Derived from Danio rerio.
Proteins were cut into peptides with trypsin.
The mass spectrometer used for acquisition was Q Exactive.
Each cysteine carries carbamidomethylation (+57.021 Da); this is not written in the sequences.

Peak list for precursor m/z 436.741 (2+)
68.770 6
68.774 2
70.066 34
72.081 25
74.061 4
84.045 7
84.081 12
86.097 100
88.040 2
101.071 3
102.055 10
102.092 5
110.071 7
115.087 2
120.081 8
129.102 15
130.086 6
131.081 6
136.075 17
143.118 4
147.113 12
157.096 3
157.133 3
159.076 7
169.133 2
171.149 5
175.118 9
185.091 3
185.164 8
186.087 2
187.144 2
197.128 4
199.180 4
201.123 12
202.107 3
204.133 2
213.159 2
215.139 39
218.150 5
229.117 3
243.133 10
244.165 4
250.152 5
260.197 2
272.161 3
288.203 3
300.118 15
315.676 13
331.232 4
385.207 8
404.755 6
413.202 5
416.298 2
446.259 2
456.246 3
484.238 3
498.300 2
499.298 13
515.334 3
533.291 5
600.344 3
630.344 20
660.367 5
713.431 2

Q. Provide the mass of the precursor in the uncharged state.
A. Mass (neutral) 871.467 Da, computed as (m/z − 1.00728) × 2.

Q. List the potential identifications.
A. LEPSDIAK
Estimated confidence: 99%

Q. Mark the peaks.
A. 70.07: immonium P; 84.05: immonium E-H2O; 84.08: immonium K-NH3; 86.10: immonium L/I; 88.04: immonium D; 102.06: immonium E; 129.10: y1-H2O; 130.09: y1-NH3; 147.11: y1; 157.10: internal PS-CO; 185.09: internal PS; 201.12: y2-NH3; 215.14: a2; 218.15: y2; 229.12: internal DI; 243.13: b2; 300.12: internal PSD; 315.68: y6++; 331.23: y3; 413.20: internal PSDI; 446.26: y4; 484.24: internal PSDIA; 533.29: y5; 630.34: y6

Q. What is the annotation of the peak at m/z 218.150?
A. m/z 218.150, ion y2, the last 2 residues (AK), charge 1+.

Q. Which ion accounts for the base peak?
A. The peak at m/z 86.097 comes from immonium L/I, that is, the immonium ion of leucine or isoleucine.